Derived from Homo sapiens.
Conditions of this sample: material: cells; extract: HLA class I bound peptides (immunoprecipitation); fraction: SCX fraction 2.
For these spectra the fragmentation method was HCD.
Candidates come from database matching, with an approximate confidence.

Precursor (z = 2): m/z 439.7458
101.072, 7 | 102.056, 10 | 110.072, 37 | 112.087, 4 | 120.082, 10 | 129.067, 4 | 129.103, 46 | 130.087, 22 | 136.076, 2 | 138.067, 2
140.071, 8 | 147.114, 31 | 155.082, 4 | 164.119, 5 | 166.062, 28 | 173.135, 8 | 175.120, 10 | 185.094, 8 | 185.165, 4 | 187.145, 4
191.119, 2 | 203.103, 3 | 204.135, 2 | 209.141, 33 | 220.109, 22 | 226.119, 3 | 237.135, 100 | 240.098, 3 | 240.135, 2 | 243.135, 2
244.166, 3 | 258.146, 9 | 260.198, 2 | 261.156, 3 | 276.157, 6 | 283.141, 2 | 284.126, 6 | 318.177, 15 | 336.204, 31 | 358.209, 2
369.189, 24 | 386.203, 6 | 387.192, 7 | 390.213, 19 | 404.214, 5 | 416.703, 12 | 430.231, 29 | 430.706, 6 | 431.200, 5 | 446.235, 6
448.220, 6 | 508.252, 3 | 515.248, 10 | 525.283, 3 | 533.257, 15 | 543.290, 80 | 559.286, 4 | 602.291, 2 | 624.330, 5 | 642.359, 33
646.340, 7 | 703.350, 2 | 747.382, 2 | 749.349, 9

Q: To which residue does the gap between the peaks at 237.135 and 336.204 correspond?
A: Gap 99.069: valine (V), residue mass 99.068.

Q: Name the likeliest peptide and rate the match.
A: {"VHVPQGGGK": "secure"}

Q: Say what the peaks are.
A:
101.072: imm(Q)
110.072: imm(H)
129.103: y1-18
130.087: y1-17
147.114: y1
204.135: y2
209.141: a2
226.119: int PQ
237.135: b2
261.156: y3
283.141: int PQG
318.177: y4
336.204: b3
390.213: y8^2
446.235: y5
543.290: y6
642.359: y7